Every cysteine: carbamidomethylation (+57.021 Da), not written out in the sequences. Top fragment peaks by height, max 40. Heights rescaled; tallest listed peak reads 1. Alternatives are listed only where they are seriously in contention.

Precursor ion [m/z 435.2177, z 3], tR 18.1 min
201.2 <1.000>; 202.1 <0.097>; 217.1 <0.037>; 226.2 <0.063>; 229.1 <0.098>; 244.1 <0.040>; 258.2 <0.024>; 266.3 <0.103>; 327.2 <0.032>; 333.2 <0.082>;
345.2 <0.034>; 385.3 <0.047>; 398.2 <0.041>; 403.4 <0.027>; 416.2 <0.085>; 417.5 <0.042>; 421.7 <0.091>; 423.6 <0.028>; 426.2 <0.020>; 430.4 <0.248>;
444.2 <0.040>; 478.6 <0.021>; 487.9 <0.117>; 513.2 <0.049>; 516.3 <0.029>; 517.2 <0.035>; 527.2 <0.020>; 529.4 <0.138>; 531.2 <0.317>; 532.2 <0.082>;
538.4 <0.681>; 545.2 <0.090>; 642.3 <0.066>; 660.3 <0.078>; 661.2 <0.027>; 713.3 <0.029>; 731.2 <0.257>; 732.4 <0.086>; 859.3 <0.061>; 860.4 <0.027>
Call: DITDKAEPTGEK
Confidence: almost certain
Mods: none | Chemical formula: C54H90N14O23 | Matched intensity: 85% | Bonds covered: 7 of 11 | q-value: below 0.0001 | Protein: Iron-uptake system-binding protein (feuA, P40409) | Residues: 92-103 | Protein's organism: Bacillus subtilis | Measured neutral mass: 1302.631 Da
Fragment assignments: a_2 = 201.2; b_2 = 229.1; y_5++ = 266.3; y_3 = 333.2; y_4-H2O = 416.2; y_8-NH3++ or y_8-H2O++ = 421.7; y_8++ = 430.4; y_9++ = 487.9; y_5-H2O = 513.2; y_10-H2O++ = 529.4; y_5 = 531.2; y_5 isotope = 532.2; y_10++ = 538.4; a_5 = 545.2; y_6-H2O = 642.3; y_6 = 660.3; y_6 isotope = 661.2; y_7-H2O = 713.3; y_7 = 731.2; y_7 isotope = 732.4; y_8 = 859.3; y_8 isotope = 860.4

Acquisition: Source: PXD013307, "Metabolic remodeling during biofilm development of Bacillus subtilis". Organism: Bacillus subtilis subsp. subtilis NCIB 3610 = ATCC 6051 = DSM 10. Sample conditions: strain: NCIB 3610; material: pellicle biofilm cells; time: 32 h. The sample was digested using trypsin. Tandem mass spectra were obtained by HCD. Fragment masses are of low resolution, good to about 0.5 m/z.